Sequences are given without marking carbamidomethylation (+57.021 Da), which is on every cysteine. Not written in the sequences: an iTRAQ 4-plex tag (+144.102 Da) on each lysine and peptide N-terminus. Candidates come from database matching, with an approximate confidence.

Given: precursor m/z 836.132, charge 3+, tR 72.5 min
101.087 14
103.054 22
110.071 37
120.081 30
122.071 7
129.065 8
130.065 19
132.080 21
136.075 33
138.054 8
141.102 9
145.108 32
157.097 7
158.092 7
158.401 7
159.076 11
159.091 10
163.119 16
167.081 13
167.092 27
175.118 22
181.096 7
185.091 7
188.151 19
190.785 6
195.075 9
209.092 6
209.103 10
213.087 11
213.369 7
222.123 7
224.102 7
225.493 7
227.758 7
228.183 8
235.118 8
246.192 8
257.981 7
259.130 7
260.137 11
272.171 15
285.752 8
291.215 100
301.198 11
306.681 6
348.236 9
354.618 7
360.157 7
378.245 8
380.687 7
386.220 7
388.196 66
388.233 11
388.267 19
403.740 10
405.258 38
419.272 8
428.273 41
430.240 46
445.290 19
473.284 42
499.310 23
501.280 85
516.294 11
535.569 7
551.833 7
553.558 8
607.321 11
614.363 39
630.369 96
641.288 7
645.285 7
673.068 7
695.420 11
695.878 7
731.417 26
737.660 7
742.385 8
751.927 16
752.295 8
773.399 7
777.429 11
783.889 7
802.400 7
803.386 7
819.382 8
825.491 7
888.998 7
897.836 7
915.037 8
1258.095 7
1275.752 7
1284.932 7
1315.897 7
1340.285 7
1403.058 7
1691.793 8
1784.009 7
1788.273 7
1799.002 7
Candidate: DQLIYNLLKEEQTPQNK (prob. 99%)
Molecular formula: C103[13C]9H184N27[15N]3O34
Monoisotopic mass: 2505.3804 Da
Matched intensity: 44%
Protein: L-lactate dehydrogenase A chain (LDHA, P00338)
Position in protein: 6-22
Protein's organism: Homo sapiens
Measured neutral mass: 2505.374 Da
Fragment matches: 291.215 = y1, 630.369 = y4, 501.280 = b3, 388.196 = b2, 430.240 = y6^2, 473.284 = a3, 614.363 = b4, 405.258 = y2, 136.075 = imm Y, 145.108 = tag ion, 731.417 = y5, 751.927 = y10^2, 260.137 = b1, 516.294 = y3-NH3, 695.420 = b9^2, 777.429 = b5, 388.233 = y2-NH3

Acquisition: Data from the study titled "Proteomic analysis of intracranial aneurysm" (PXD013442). This sample is of Homo sapiens origin. Sample details: material: brain vessel tissue; groups in itraq mix: control and three intracranial aneurysm subgroups (pooled). Digestion protease: trypsin. Acquisition: HCD on LTQ Orbitrap.